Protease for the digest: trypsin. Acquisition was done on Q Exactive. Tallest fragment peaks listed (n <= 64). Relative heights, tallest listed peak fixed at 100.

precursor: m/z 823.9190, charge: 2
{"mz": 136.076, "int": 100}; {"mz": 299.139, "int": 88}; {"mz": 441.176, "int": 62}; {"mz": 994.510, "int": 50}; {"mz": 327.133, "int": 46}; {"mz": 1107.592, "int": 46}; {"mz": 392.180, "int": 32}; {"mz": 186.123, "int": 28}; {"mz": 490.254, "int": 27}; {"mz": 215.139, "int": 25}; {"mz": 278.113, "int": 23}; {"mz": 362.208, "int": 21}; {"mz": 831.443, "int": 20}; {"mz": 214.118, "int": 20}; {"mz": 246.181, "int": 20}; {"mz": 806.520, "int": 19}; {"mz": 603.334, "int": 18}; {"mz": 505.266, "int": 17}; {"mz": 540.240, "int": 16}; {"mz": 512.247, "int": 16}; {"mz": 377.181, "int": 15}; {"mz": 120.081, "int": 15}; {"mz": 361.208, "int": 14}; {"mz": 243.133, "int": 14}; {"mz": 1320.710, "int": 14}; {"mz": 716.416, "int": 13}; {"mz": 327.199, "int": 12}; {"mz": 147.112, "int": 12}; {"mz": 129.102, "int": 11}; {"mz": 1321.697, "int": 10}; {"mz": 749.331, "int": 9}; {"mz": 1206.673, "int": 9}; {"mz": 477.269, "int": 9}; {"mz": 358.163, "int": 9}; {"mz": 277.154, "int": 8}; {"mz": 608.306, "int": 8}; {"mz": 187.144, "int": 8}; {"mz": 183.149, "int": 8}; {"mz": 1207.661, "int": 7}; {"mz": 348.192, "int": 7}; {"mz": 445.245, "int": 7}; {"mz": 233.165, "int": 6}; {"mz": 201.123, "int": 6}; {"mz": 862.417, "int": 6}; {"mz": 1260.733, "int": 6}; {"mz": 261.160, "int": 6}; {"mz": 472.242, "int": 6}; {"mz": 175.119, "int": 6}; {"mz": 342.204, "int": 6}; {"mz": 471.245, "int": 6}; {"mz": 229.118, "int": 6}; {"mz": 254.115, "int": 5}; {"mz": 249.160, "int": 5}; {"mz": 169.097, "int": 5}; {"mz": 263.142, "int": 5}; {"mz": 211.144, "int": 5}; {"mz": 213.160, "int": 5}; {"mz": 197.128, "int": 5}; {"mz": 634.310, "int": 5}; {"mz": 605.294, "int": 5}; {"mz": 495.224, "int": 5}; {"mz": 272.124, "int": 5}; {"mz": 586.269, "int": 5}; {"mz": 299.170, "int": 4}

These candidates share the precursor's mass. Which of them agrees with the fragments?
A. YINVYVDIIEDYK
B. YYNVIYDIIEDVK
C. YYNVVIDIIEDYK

Answer B: YYNVIYDIIEDVK. The number of matched b and y ions is 3 for A, 14 for B and 7 for C.

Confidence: very strong
Identified fragments:
- 129.102: y1-H2O
- 136.076: immonium Y
- 147.112: y1
- 186.123: int. NV-CO
- 201.123: int. DI-CO
- 213.160: int. VI
- 214.118: int. NV
- 215.139: int. IE-CO
- 229.118: int. DI
- 243.133: int. IE
- 246.181: y2
- 249.160: int. IY-CO
- 277.154: int. IY
- 278.113: int. YN
- 299.139: a2
- 327.133: b2
- 342.204: int. DII
- 358.163: int. IED
- 361.208: y3
- 377.181: int. YNV
- 392.180: int. IYD
- 441.176: b3
- 471.245: int. DIIE
- 472.242: y4-H2O
- 490.254: y4
- 505.266: int. IYDI
- 512.247: a4
- 540.240: b4
- 603.334: y5
- 716.416: y6
- 831.443: y7
- 994.510: y8
- 1107.592: y9
- 1206.673: y10
- 1320.710: y11